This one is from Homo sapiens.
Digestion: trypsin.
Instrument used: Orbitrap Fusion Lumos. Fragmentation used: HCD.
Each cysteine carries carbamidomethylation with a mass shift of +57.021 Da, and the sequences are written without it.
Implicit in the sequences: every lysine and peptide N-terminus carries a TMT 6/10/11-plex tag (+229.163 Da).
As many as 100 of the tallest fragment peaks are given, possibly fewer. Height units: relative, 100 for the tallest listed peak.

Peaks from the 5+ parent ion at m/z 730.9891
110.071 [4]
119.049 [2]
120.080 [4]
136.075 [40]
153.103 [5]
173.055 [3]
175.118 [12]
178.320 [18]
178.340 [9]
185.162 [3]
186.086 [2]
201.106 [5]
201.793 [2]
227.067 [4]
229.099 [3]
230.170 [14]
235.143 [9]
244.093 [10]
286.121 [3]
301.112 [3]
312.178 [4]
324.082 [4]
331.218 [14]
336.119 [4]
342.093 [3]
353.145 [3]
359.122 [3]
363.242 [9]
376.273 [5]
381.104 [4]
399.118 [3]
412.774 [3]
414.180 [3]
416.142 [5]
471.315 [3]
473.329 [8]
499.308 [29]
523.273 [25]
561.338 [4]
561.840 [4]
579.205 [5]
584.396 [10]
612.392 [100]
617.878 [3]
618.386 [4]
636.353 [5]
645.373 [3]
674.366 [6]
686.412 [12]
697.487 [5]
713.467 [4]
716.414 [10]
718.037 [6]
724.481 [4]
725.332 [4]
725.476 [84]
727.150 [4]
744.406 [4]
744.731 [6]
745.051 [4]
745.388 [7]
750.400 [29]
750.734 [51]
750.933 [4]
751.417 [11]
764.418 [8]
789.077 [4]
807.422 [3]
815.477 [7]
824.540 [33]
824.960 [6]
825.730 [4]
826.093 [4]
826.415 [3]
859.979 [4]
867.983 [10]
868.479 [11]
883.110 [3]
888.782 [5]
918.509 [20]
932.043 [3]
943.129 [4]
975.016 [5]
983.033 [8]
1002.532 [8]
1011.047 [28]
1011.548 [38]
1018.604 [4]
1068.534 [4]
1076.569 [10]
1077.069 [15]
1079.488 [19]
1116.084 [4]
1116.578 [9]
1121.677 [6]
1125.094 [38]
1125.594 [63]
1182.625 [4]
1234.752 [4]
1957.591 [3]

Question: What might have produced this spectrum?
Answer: TPALIVYGDQDPMGQTSFEHLKQLPNHR
Conf.: 0.99
Runners-up: none in contention

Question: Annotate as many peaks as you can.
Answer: 110.07: immonium H, 120.08: immonium F, 136.08: immonium Y, 173.06: int. GD, 175.12: y1, 186.09: int. GQ, 201.11: int. PM-28, 229.10: int. PM, 230.17: cleaved tag, 244.09: int. DQ, 286.12: int. PMG, 301.11: int. GDQ, 312.18: y2, 331.22: b1, 336.12: int. YGD, 359.12: int. DQD, 414.18: int. FEH, 416.14: int. GDQD, 471.32: a3, 499.31: b3, 523.27: y4, 561.34: y7^2, 561.84: y7^2+i, 584.40: a4, 612.39: b4, 617.88: y8^2, 636.35: y5, 674.37: y15^3, 686.41: y9^2, 718.04: y16^3, 725.48: b5, 750.40: y17^3, 750.73: y17^3+i, 750.93: y10^2, 764.42: y6, 824.54: b6, 867.98: y12^2, 868.48: y12^2+i, 888.78: y21^3, 918.51: y13^2, 943.13: y22^3, 1002.53: y15-17^2, 1011.05: y15^2, 1011.55: y15^2+i, 1076.57: y16^2, 1077.07: y16^2+i, 1116.08: y17-18^2, 1116.58: y17-17^2, 1121.68: y7, 1125.09: y17^2, 1125.59: y17^2+i, 1182.63: y18^2, 1234.75: y8